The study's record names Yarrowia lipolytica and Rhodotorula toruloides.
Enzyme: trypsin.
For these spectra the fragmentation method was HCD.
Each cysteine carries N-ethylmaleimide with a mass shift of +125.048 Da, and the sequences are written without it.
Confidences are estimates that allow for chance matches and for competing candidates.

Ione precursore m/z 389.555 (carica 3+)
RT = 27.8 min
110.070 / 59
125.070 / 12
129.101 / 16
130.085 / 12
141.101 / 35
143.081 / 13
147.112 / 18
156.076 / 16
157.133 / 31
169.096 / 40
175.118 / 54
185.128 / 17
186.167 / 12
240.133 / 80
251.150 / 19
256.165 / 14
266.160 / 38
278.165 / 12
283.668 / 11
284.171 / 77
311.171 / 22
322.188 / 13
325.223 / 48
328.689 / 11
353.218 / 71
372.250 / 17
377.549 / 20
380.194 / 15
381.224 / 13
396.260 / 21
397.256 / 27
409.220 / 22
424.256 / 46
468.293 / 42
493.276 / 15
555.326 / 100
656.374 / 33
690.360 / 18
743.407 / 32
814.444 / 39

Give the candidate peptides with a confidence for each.
1) PAAIASTSALHK - confident

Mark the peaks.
[(555.33, "y5"), (240.13, "b3"), (284.17, "y2"), (353.22, "b4"), (110.07, "imm(H)"), (325.22, "a4"), (424.26, "b5"), (468.29, "y4"), (169.10, "b2"), (814.44, "y8"), (266.16, "y2-H2O"), (141.10, "a2"), (656.37, "y6"), (743.41, "y7"), (157.13, "internal AI-CO"), (397.26, "y3"), (409.22, "internal SALH"), (396.26, "a5"), (251.15, "internal LH"), (147.11, "y1"), (185.13, "internal AI"), (129.10, "y1-H2O"), (493.28, "b6-H2O"), (256.17, "internal AAI"), (143.08, "internal AA"), (322.19, "internal ALH"), (130.09, "y1-NH3"), (278.17, "y5(2+)"), (328.69, "y6(2+)")]

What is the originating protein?
Uncharacterized protein (FGENESH: predicted gene_2.436, A0A0K3CE06, Rhodotorula toruloides), residues 2 to 13.

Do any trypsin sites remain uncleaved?
None.